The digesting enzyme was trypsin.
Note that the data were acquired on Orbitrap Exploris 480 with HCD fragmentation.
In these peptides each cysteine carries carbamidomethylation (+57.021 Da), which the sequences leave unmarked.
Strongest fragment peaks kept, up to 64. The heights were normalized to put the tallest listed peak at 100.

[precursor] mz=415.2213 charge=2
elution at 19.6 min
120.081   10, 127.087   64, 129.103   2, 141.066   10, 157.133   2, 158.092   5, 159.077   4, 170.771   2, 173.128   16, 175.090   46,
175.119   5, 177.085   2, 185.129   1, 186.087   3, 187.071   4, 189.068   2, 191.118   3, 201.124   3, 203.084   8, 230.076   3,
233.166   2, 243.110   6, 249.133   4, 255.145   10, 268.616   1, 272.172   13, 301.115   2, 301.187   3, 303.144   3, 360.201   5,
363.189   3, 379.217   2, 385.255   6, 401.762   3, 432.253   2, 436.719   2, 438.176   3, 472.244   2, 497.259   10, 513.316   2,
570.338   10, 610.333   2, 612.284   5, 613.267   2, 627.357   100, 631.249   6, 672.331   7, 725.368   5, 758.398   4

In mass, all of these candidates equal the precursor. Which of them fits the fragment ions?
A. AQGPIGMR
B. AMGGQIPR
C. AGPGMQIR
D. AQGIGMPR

B - AMGGQIPR. Ion matches (b and y): 2 for A, 8 for B, 2 for C and 3 for D.

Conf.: near certain
Ions assigned: 175.12 -> y1, 272.17 -> y2, 385.26 -> y3, 513.32 -> y4, 570.34 -> y5, 627.36 -> y6, 758.40 -> y7, 203.08 -> b2, 158.09 -> y1-NH3, 255.15 -> y2-NH3, 610.33 -> y6-NH3, 175.09 -> a2, 186.09 -> int. GQ, 189.07 -> int. MG, 243.11 -> int. GGQ